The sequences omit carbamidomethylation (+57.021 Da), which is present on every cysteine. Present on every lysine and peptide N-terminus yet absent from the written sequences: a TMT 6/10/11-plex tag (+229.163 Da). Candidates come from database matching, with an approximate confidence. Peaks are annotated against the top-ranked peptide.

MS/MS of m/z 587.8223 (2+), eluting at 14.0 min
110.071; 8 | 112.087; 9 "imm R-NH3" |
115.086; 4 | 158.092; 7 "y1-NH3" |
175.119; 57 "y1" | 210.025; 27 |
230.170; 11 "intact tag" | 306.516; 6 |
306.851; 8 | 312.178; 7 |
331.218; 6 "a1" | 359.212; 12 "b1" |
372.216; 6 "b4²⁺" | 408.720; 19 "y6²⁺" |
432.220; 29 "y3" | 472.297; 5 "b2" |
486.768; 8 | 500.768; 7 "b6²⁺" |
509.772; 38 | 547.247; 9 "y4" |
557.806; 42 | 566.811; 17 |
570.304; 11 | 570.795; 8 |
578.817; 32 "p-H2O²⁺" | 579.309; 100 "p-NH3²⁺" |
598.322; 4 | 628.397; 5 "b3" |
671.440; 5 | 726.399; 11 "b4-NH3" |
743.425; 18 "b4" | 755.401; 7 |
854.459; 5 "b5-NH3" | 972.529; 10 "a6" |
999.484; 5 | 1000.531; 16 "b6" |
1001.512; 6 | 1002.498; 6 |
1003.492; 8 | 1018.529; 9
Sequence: EIRDQER, fairly high, 95%
PTMs: only the fixed ones | Elemental formula: C45[13C]4H84N15[15N]O17 | Monoisotopic mass: 1173.6305 Da | Precursor error: -0.4 ppm | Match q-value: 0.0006

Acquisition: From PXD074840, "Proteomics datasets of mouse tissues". Origin (species): Mus musculus. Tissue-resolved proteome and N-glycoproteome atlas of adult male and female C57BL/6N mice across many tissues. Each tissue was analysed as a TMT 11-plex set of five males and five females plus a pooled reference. Recorded for this sample: strain: C57BL/6N; sex: male and female mixed in TMT set. The proteins underwent trypsin digestion. Data were collected with HCD fragmentation on Orbitrap Exploris 240.